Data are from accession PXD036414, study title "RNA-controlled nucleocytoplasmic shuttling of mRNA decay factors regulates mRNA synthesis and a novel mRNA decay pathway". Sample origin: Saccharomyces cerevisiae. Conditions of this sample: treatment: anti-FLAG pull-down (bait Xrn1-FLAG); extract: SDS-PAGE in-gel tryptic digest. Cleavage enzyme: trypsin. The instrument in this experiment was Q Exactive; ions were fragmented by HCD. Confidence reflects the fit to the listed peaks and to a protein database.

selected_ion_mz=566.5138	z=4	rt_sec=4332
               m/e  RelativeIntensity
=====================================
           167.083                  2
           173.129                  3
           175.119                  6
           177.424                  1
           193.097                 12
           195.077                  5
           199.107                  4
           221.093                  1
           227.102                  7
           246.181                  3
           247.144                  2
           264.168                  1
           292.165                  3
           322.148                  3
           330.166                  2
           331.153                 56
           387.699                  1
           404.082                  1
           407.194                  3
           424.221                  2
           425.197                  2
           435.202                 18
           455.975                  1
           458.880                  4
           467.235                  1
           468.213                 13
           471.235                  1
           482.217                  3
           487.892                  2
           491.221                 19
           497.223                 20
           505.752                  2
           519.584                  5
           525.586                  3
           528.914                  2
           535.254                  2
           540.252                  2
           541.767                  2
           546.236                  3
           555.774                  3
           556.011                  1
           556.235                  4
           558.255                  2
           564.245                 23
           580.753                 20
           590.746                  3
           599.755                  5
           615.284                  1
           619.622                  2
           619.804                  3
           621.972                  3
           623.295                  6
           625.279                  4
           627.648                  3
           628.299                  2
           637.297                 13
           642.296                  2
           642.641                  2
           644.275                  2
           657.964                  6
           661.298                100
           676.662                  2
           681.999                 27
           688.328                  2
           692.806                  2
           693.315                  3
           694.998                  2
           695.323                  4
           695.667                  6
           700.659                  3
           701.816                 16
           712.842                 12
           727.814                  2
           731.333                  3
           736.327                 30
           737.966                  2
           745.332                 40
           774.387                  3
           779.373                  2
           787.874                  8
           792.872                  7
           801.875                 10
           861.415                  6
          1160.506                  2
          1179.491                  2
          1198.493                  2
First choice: YKDESDREHLESLPEMER, secure, 99%
Precursor mass error: +1.7 ppm; Matched intensity: 67%; Backbone bonds with an ion: 11 of 17; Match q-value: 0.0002; Protein: RNA polymerase-associated protein RTF1 (RTF1, P53064); Location: 86-103; Measured neutral mass: 2262.026 Da; Residues whose order the peaks leave open: E4-H9, M16-E17
Identified fragments: 661.298 (y5) | 331.153 (y5++) | 745.332 (b12++) | 736.327 (b12-H2O++) | 564.245 (y4) | 497.223 (b12+++) | 580.753 (b9++) | 435.202 (y3) | 701.816 (b11++) | 468.213 (b11+++) | 637.297 (b10++) | 801.875 (b13++) | 792.872 (b13-H2O++) | 227.102 (internal-PE) | 861.415 (y7) | 175.119 (y1) | 657.964 (y16+++) | 199.107 (internal-PE-CO) | 322.148 (y5-H2O++) | 546.236 (y4-H2O) | 700.659 (y17+++) | 774.387 (y6) | 292.165 (b2) | 407.194 (b3) | 644.275 (y5-NH3) | 1160.506 (b9) | 692.806 (b11-H2O++) | 330.166 (internal-LES) | 425.197 (b10+++) | 619.622 (y15+++) | 387.699 (y6++) | 264.168 (a2)